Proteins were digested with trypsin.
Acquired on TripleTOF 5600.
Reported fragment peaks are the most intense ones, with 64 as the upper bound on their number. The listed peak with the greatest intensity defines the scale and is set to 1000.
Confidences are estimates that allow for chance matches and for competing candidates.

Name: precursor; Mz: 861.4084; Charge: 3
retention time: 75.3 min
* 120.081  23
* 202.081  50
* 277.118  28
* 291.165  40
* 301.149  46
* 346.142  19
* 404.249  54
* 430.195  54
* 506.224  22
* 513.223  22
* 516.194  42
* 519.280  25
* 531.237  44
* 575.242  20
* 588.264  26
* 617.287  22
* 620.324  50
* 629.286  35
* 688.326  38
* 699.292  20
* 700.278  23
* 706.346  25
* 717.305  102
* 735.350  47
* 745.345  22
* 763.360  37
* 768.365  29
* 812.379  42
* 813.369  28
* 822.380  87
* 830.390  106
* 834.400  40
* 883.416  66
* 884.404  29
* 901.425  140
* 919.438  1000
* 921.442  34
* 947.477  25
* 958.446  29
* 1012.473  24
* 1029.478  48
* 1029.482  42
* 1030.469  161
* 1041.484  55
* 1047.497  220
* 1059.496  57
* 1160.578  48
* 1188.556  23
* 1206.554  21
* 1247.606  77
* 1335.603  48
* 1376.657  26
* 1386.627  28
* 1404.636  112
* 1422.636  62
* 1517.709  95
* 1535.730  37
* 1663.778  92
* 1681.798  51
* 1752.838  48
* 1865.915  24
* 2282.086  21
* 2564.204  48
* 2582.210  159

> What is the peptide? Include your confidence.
{"SNVETGEIAGTFESIQPSDTDLGSK": 0.99}

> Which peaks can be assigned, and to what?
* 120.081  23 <imm F>
* 202.081  50 <b2>
* 277.118  28 <internal FE>
* 291.165  40 <y3>
* 301.149  46 <b3>
* 346.142  19 <unassigned>
* 404.249  54 <y4>
* 430.195  54 <b4>
* 506.224  22 <unassigned>
* 513.223  22 <b5-18>
* 516.194  42 <internal PSDTD>
* 519.280  25 <y5>
* 531.237  44 <b5>
* 575.242  20 <unassigned>
* 588.264  26 <b6>
* 617.287  22 <unassigned>
* 620.324  50 <y6>
* 629.286  35 <unassigned>
* 688.326  38 <unassigned>
* 699.292  20 <b7-18>
* 700.278  23 <b7-17>
* 706.346  25 <unassigned>
* 717.305  102 <b7>
* 735.350  47 <y7>
* 745.345  22 <unassigned>
* 763.360  37 <unassigned>
* 768.365  29 <unassigned>
* 812.379  42 <b8-18>
* 813.369  28 <b8-17>
* 822.380  87 <y8>
* 830.390  106 <b8>
* 834.400  40 <unassigned>
* 883.416  66 <b9-18>
* 884.404  29 <b9-17>
* 901.425  140 <b9>
* 919.438  1000 <y9>
* 921.442  34 <unassigned>
* 947.477  25 <unassigned>
* 958.446  29 <b10>
* 1012.473  24 <unassigned>
* 1029.478  48 <unassigned>
* 1029.482  42 <y10-18>
* 1030.469  161 <y10-17>
* 1041.484  55 <b11-18>
* 1047.497  220 <y10>
* 1059.496  57 <b11>
* 1160.578  48 <y11>
* 1188.556  23 <b12-18>
* 1206.554  21 <b12>
* 1247.606  77 <y12>
* 1335.603  48 <b13>
* 1376.657  26 <y13>
* 1386.627  28 <unassigned>
* 1404.636  112 <b14-18>
* 1422.636  62 <b14>
* 1517.709  95 <b15-18>
* 1535.730  37 <b15>
* 1663.778  92 <b16>
* 1681.798  51 <y16>
* 1752.838  48 <y17>
* 1865.915  24 <y18>
* 2282.086  21 <y22>
* 2564.204  48 <unassigned>
* 2582.210  159 <precursor>